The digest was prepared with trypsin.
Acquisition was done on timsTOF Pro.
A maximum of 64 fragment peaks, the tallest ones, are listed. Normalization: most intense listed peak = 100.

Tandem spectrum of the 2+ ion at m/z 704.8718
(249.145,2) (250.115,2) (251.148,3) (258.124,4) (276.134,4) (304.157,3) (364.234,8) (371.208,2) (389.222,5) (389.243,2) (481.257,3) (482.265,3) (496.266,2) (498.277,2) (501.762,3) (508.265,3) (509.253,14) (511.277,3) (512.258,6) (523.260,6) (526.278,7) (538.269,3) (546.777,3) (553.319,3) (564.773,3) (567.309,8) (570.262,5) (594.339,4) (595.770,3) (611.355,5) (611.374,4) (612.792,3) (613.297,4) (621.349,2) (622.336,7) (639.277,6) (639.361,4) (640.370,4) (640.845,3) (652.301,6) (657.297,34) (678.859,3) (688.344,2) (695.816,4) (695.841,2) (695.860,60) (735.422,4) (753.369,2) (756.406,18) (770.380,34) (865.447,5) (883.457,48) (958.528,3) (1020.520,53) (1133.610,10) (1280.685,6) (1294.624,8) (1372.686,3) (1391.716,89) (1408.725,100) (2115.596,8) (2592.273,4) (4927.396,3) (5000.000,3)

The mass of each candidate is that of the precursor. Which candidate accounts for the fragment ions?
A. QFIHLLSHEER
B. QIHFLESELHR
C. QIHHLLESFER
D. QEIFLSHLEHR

Candidate A. Totals of matched b and y ions: 14 for A, 6 for B, 5 for C and 2 for D.

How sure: secure
Marked peaks: 251.148 -> internal IH; 258.124 -> b2-H2O; 276.134 -> b2; 304.157 -> y2; 364.234 -> internal IHL; 371.208 -> b3-H2O; 389.222 -> b3; 501.762 -> y8-H2O++; 508.265 -> b4-H2O; 509.253 -> b4-NH3; 526.278 -> b4; 567.309 -> y9++; 570.262 -> y4; 621.349 -> b5-H2O; 622.336 -> b5-NH3; 639.277 -> y5-H2O; 639.361 -> b5; 640.845 -> y10++; 657.297 -> y5; 695.860 -> p-H2O++; 735.422 -> b6-NH3; 770.380 -> y6; 865.447 -> y7-H2O; 883.457 -> y7; 958.528 -> b8-H2O; 1020.520 -> y8; 1133.610 -> y9; 1280.685 -> y10